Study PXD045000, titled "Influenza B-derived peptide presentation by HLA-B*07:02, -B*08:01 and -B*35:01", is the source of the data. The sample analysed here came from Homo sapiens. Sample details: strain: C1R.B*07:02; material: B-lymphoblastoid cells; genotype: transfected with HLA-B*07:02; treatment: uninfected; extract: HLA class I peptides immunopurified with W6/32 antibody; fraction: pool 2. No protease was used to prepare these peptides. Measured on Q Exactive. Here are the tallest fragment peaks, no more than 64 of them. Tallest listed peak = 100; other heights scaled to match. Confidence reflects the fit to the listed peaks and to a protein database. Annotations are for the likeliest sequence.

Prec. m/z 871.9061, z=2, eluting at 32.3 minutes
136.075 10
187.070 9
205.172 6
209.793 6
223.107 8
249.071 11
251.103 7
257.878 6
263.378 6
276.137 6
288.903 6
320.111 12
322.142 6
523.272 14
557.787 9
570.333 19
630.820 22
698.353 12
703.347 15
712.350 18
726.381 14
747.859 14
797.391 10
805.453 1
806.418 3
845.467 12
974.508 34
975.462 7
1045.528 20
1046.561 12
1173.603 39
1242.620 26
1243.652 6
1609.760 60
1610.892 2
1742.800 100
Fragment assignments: 249.071: y2+; 320.111: y3+; 570.333: b5+; 845.467: b7+; 974.508: b8+; 1045.528: b9+; 523.272: b9++; 1173.603: b10+; 630.820: b11++; 712.350: b12++; 747.859: b13++; 1609.760: b14+; 1242.620: b11-H2O+; 703.347: b12-H2O++; 1742.800: prec+; 187.070: int. AD; 223.107: int. SY-CO; 251.103: int. SY; 322.142: int. SYA; 136.075: imm(Y)
Top candidate: KRAVDFQEAQSYADD
Probability: 99%
Alternatives: none close
Modifications: none; Calculated monoisotopic mass: 1741.7907 Da; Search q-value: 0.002; Protein: Ras-related protein Rab-5A (RAB5A, P20339); Protein positions: 140-154